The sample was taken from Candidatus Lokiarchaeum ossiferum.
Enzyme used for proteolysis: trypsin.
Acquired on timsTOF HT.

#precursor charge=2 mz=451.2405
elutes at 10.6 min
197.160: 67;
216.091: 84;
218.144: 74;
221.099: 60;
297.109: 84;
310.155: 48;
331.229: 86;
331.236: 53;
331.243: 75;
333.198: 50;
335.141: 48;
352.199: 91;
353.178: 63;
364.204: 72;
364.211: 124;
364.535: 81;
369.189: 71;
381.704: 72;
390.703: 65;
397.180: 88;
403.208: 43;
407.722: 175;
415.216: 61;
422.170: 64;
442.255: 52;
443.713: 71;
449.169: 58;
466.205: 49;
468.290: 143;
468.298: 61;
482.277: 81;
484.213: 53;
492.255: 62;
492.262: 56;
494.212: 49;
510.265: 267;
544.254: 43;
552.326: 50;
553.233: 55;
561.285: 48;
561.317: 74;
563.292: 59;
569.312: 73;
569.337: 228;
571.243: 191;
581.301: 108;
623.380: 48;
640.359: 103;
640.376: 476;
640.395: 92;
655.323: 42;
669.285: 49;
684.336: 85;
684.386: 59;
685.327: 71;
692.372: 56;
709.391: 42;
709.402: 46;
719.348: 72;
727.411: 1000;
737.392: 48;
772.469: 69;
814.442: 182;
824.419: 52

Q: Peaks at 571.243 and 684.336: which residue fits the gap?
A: Subtraction gives 113.093, which matches the residue mass of leucine or isoleucine (L/I) (113.084).

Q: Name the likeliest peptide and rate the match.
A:
1) SSSATHIAK: confident, 99%

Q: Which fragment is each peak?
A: 331.236 y3 | 352.199 int. THI | 364.211 y7²⁺ | 369.189 b8-H2O²⁺ | 397.180 int. SATH | 407.722 y8²⁺ | 468.290 y4 | 553.233 b6-H2O | 569.337 y5 | 571.243 b6 | 640.376 y6 | 684.336 b7 | 709.402 y7-H2O | 727.411 y7 | 814.442 y8

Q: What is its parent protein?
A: DNA-directed RNA polymerase subunit beta (NEF87_002137, A0ABY6HSL7), residues 195 to 203.

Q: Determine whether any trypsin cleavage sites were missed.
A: The peptide contains none.